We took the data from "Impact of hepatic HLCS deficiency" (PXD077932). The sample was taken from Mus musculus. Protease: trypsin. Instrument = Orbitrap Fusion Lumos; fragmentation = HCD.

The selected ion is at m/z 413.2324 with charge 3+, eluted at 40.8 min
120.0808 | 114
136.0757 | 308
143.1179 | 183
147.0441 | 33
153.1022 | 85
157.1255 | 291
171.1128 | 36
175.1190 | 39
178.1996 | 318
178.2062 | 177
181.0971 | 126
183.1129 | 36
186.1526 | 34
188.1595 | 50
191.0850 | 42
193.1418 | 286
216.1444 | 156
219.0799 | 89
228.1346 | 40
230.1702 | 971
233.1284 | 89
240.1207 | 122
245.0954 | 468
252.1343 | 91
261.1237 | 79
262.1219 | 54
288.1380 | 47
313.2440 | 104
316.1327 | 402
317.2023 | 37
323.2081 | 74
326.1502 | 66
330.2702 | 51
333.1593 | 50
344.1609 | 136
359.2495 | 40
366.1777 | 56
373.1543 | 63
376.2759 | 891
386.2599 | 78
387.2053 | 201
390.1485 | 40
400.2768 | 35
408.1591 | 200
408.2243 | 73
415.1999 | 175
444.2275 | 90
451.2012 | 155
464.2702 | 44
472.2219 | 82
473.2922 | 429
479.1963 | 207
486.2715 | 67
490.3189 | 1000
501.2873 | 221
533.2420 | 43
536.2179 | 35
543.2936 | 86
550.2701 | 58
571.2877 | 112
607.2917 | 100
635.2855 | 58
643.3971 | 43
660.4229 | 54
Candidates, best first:
  YPM[Oxidation]AVGLNK[TMT6plex] | confident
Elemental formula: C53[13C]4H93N12[15N]O15S
Calculated monoisotopic mass: 1236.6739 Da
Matched intensity: 56%
Order not fixed by the main ion series: Y1-P2
Marked peaks: y2 (490.3189), whole tag (230.1702), y1 (376.2759), y2-NH3 (473.2922), int. PM[Oxidation]A (316.1327), imm(Y) (136.0757), b4 (479.1963), b3 (408.1591), b4-CH4SO (415.1999), a4 (451.2012), b3-CH4SO (344.1609), b6-CH4SO (571.2877), a6 (607.2917), a2 (233.1284), int. PM[Oxidation]AVG (472.2219), b2 (261.1237), b6 (635.2855), y4 (660.4229), y4-NH3 (643.3971), b3-H2O (390.1485), int. AVG (228.1346), y1-NH3 (359.2495)